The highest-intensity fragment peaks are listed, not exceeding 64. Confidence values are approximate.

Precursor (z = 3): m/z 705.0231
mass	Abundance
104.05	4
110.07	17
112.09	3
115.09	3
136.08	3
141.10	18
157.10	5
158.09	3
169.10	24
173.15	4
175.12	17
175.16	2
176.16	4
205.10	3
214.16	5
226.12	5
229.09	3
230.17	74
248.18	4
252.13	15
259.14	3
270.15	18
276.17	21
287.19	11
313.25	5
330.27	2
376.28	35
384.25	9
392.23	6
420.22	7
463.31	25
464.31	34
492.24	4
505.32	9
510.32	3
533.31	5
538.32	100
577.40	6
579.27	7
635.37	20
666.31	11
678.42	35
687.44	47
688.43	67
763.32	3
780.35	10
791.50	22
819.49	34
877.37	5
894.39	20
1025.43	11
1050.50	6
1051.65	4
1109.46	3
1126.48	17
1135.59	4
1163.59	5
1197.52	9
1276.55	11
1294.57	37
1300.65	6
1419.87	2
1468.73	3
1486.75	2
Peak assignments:
175.12 y1 +R
276.17 y2 +T
492.24 y4 +SE
579.27 y5 +S
666.31 y6 +S
780.35 y7 +N
894.39 y8 +N
1025.43 y9 +M
1126.48 y10 +T
1197.52 y11 +A
1294.57 y12 +P
287.19 b1 +(tmt)-G
384.25 b2 +P
538.32 b4 +PG
635.37 b5 +P
819.49 b7 +AL
158.09 y1-NH3
259.14 y2-NH3
763.32 y7-NH3
877.37 y8-NH3
1109.46 y10-NH3
1276.55 y12-H2O
510.32 a4
791.50 a7
141.10 int PA-CO
169.10 int PA
226.12 int GPA
229.09 int NN
252.13 int PPG
270.15 int PAT
420.22 int PPGPA
533.31 int PPGPAL
104.05 immonium M
112.09 immonium R-NH3
230.17 intact tag
Best candidate: (tmt)-GPPGPALPATMNNSSSETR
Confidence: 0.99
Molecular formula: C85[13C]4H146N25[15N]O31S | Calculated monoisotopic mass: 2112.0473 Da | Share of listed intensity explained: 61% | Bond coverage: 15 of 18 | Observed mass: 2112.047 Da | Order taken from the database: P3-G4, A6-L7, S16-E17

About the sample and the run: Biological source: Homo sapiens. Conditions of this sample: strain: iPSC line with NKX2-1 GFP and SFTPC tdTomato reporters; material: iPSC-derived alveolar epithelial type 2 cells; genotype: doxycycline-inducible KRAS G12D in AAVS1; extract: whole proteome; tmt mix: doxycycline vs vehicle. The digestion used trypsin. Recorded on Q Exactive HF-X. Processing: isotope clusters collapsed and converted to charge 1; other peaks left as measured.